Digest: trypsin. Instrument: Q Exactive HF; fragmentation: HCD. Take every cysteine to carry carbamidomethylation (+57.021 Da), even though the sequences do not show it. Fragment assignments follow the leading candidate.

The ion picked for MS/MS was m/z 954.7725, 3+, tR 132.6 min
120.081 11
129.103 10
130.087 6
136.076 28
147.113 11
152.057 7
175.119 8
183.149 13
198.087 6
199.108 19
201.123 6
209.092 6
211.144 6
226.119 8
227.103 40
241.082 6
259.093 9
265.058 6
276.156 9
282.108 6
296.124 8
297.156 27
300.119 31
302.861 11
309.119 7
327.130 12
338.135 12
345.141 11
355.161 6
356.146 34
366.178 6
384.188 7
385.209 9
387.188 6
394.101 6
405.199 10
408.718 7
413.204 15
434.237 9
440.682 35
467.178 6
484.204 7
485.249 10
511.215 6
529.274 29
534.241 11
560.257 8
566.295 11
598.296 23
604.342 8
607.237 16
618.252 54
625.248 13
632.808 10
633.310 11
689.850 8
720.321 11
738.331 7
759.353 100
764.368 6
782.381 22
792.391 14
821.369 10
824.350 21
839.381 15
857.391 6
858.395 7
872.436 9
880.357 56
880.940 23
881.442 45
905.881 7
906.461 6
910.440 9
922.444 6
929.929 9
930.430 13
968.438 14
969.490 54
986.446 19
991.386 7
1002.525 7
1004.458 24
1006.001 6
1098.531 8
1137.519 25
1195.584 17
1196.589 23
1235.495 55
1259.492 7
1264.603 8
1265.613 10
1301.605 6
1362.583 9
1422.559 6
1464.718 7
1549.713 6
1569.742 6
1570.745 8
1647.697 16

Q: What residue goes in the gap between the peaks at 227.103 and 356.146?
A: Here the gap is 129.043, a match for glutamate (E) with its residue mass of 129.043.

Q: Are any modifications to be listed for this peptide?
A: Modified: yes (phosphorylation on S15).

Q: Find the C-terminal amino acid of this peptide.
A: K, that is, lysine.

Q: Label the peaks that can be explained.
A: 147.113 is y1; 276.156 is y2; 405.199 is y3; 534.241 is y4; 759.353 is y6; 872.436 is y7; 969.490 is y8; 485.249 is y8(2+); 1098.531 is y9; 1195.584 is y10; 598.296 is y10(2+); 1362.583 is y11; 738.331 is y12(2+); 929.929 is y16(2+); 227.103 is b2; 356.146 is b3; 857.391 is b8; 1004.458 is b9; 129.103 is y1-H2O; 130.087 is y1-NH3; 387.188 is y3-H2O; 1264.603 is y11-H3PO4; 632.808 is y11-H3PO4(2+); 1464.718 is y13-H3PO4; 880.940 is y16-H3PO4(2+); 209.092 is b2-H2O; 338.135 is b3-H2O; 467.178 is b4-H2O; 625.248 is b6-H2O; 839.381 is b8-H2O; 986.446 is b9-H2O; 1569.742 is b15-H3PO4; 199.108 is a2; 297.156 is int(PAQ); 355.161 is int(PQE); 384.188 is int(PAQS); 394.101 is int(S[Phospho]PE); 484.204 is int(PQEE); 120.081 is imm(F); 633.310 is y11-H3PO4(2+) isotope; 858.395 is b8 isotope; 881.442 is y16-H3PO4(2+) isotope; 930.430 is y16(2+) isotope; 1196.589 is y10 isotope; 1265.613 is y11-H3PO4 isotope; 1570.745 is b15-H3PO4 isotope

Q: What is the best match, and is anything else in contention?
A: EPEEGTLTFPAQSLS[Phospho]PEPLPQEEEK
Reliability: 90%
Runners-up: EPEEGTLTFPAQS[Phospho]LSPEPLPQEEEK 5%
Same sequence; the site is what is uncertain.

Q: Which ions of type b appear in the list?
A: b2, b3, b8 and b9.